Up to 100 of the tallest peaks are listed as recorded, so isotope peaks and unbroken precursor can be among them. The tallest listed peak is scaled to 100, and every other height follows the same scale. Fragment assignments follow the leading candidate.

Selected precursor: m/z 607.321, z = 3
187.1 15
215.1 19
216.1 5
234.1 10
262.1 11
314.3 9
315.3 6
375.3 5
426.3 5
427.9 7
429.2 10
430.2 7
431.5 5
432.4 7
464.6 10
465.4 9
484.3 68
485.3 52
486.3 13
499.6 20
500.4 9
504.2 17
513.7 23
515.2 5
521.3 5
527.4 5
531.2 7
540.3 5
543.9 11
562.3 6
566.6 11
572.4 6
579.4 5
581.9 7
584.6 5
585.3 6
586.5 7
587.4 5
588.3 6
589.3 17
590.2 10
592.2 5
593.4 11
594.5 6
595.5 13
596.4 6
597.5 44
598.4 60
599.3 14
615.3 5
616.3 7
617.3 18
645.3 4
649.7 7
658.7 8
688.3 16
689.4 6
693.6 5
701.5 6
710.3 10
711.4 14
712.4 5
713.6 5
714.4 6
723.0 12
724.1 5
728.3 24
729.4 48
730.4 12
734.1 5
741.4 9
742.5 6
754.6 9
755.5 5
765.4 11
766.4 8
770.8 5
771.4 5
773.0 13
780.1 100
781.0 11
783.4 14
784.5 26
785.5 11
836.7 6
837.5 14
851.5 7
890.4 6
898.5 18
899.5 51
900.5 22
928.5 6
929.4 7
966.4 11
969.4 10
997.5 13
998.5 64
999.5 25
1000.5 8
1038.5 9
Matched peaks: 375.3 = y3, 504.2 = y4, 617.3 = y5, 688.3 = y6, 851.5 = y7, 966.4 = y8, 540.3 = y9^2, 645.3 = y11^2, 780.1 = y14^2, 262.1 = b2, 531.2 = b5, 741.4 = b7, 969.4 = b9, 566.6 = b10^2, 773.0 = b14^2, 837.5 = b15^2, 593.4 = b11-H2O^2, 234.1 = a2, 689.4 = y6 13C
Match: NFPATPLLDYAIEVEK
Estimated probability: 0.99
Elemental formula: C85H130N18O26
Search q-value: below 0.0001
Order not fixed by the main ion series: N1-F2, P3-T5, P6-L7

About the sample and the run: Sample source (organism): Magallana gigas. Experimental condition: material: gill mitochondria; extract: phosphoprotein-enriched mitochondrial proteins. Enzyme used for proteolysis: trypsin. MS2 resolution: low (0.5 m/z tolerance).